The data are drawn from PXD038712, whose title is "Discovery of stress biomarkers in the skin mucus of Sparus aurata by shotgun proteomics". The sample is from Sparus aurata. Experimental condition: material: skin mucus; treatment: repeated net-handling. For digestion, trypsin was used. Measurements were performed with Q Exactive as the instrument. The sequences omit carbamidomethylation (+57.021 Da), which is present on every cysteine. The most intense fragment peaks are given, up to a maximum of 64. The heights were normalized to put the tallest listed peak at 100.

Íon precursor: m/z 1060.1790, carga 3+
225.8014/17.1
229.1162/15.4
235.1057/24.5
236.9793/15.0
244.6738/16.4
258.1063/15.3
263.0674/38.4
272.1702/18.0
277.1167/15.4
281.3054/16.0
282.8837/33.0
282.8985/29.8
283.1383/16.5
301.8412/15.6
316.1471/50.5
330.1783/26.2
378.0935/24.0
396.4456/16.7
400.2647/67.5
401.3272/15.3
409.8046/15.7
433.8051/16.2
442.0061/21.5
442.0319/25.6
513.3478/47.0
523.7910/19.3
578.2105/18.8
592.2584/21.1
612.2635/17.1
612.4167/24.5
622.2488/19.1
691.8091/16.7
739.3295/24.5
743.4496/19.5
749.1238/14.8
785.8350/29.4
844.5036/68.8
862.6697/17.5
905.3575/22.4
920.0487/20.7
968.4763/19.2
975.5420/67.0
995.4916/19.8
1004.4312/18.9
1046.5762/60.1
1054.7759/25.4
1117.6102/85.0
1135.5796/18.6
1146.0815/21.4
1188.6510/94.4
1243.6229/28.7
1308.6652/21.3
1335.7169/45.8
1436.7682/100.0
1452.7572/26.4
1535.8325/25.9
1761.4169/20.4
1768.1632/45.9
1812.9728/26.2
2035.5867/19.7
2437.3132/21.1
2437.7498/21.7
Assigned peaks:
400.2647 y3 +PRK
513.3478 y4 +L
612.4167 y5 +V
743.4496 y6 +M
844.5036 y7 +T
975.5420 y8 +M
1046.5762 y9 +A
523.7910 y9^2
1117.6102 y10 +A
1188.6510 y11 +A
1335.7169 y12 +F
1436.7682 y13 +T
1535.8325 y14 +V
316.1471 b3 +SLD
578.2105 b5 +M[+15.9949]D
905.3575 b9
1004.4312 b10 +V
229.1162 int LD
235.1057 int SF
263.0674 int DM[+15.9949]
277.1167 int FE
378.0935 int DM[+15.9949]D
Shortlist:
#1 SLDM[+15.9949]DGNGVVSFEEFVTFAAAMTMVLPRK: 0.99
PTMs: oxidation on M4 | Share of listed intensity explained: 53% | Bond coverage: 16 of 28 | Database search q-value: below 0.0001 | Source protein: EF-hand domain-containing protein (A0A671W847) | Residues whose order the peaks leave open: S1-D3, M4-D5, G6-V9, S11-F15, P27-K29